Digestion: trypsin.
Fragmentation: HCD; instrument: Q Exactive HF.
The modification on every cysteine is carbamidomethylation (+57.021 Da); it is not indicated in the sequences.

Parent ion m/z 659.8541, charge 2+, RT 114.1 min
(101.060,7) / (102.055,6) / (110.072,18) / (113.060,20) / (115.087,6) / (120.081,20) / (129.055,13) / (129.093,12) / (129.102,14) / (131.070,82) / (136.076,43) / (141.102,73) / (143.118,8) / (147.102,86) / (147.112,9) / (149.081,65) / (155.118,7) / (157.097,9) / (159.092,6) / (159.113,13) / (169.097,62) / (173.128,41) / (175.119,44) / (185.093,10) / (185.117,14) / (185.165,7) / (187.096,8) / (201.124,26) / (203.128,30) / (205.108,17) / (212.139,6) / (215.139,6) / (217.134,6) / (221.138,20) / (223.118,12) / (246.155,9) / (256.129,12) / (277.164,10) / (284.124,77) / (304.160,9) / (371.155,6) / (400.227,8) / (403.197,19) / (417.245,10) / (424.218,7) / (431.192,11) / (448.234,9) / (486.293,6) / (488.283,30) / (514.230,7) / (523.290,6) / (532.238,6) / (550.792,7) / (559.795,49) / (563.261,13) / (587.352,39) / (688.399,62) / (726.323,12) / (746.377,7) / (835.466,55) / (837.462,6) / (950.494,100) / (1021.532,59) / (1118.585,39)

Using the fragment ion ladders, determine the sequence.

The neutral mass calculated from the precursor m/z 659.8541 and charge 2+ is 1317.694 Da.

The y ladder begins at 19.018 (water plus a proton) and is read from the C-terminus:
y1 175.119: +156.101 = R
y2 304.160: +129.041 = E
y3 417.245: +113.085 = L/I
y4 488.283: +71.038 = A
y5 587.352: +99.069 = V
y6 688.399: +101.047 = T
y7 835.466: +147.067 = F
y8 950.494: +115.028 = D
y9 1021.532: +71.038 = A
y10 1118.585: +97.053 = P
From the final y ion to the whole peptide (MH+): 200.12 = perhaps L/I + S, or T + V (order unknown)

Result: <200.12>PADFTVALER, incomplete where a mass is shown. Leu and Ile weigh the same, so both are written L.

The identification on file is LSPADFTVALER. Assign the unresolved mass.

Gap 200.12 -> LS (200.116)
The peptide's calculated mass is 1317.693 Da.

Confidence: secure
Ion assignments:
102.055: E immonium
120.081: F immonium
173.128: a_2
175.119: y_1
201.124: b_2
256.129: internal SPA
284.124: internal PAD
304.160: y_2
371.155: internal SPAD
417.245: y_3
431.192: internal PADF
488.283: y_4
532.238: internal PADFT
550.792: y_10-H2O 2+
559.795: y_10 2+
587.352: y_5
688.399: y_6
835.466: y_7
950.494: y_8
1021.532: y_9
1118.585: y_10